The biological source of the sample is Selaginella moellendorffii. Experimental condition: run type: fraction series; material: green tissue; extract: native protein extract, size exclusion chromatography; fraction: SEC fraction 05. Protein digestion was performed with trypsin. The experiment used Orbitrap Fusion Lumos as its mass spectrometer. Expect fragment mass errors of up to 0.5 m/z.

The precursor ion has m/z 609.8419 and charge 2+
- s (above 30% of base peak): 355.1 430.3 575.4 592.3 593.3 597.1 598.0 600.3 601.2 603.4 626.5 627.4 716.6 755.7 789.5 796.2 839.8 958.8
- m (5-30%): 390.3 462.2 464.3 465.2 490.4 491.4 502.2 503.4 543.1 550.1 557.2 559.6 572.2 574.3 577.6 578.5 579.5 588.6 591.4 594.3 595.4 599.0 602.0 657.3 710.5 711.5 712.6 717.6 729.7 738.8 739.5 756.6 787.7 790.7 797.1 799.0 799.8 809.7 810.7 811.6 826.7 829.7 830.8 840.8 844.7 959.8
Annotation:
390.3 → b3+
490.4 → y4+
491.4 → y4+ iso1
503.4 → b4+
601.2 → parent-H2O++
603.4 → y5+
716.6 → y6+
717.6 → y6+ iso1
829.7 → y7+
830.8 → y7+ iso1
958.8 → y8+
959.8 → y8+ iso1
Peptide call: M[+15.9949]IELLLDTVR
Posterior probability: 99%
Cleavages seen: 5 of 9
Precursor neutral mass: 1217.669 Da